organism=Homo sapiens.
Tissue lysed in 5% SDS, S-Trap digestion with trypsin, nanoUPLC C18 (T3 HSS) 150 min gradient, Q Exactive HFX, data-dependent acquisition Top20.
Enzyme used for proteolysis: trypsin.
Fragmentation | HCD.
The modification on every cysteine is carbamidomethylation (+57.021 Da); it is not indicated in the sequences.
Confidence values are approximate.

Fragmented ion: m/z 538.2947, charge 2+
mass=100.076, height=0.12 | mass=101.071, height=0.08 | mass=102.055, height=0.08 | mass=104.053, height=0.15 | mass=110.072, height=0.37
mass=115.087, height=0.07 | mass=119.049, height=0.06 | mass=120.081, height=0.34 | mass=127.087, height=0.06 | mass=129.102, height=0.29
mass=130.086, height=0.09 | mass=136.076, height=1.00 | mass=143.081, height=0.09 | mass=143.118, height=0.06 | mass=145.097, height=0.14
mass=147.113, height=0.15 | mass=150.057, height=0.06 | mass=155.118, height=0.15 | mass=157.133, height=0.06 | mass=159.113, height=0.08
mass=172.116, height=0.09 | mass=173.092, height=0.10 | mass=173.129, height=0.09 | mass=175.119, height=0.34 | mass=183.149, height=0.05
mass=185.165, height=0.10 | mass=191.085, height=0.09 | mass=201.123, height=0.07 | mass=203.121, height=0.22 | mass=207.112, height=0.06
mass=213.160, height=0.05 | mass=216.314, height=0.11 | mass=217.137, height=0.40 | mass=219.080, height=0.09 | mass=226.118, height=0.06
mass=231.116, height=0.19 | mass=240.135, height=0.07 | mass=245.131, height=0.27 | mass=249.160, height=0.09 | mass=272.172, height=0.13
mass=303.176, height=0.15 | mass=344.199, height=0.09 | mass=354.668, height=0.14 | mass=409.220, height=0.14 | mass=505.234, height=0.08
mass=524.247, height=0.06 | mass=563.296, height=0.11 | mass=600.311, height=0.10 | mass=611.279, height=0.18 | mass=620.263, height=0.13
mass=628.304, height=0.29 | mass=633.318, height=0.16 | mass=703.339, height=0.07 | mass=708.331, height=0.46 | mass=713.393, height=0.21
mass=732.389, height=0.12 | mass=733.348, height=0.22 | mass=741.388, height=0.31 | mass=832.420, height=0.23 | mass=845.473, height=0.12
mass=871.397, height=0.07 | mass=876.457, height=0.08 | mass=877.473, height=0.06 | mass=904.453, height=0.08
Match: VMLVGESGVGK (prob. 90%)
Protein's organism: Homo sapiens | Observed mass: 1074.575 Da | Residues the ladder does not order: V1-M2, G5-G10
Peak labels: 102.06 [imm. E]; 104.05 [imm. M]; 129.10 [y1-18]; 130.09 [y1-17]; 147.11 [y1]; 203.12 [a2]; 231.12 [b2]; 344.20 [b3]; 633.32 [y7]; 732.39 [y8]; 845.47 [y9]
Probable second peptide in the scan: MLVLDSDQR, charge 2, m/z 538.77; its peaks: 175.12 [y1]; 245.13 [b2]; 303.18 [y2]; 505.23 [y4]; 620.26 [y5]; 733.35 [y6]; 832.42 [y7]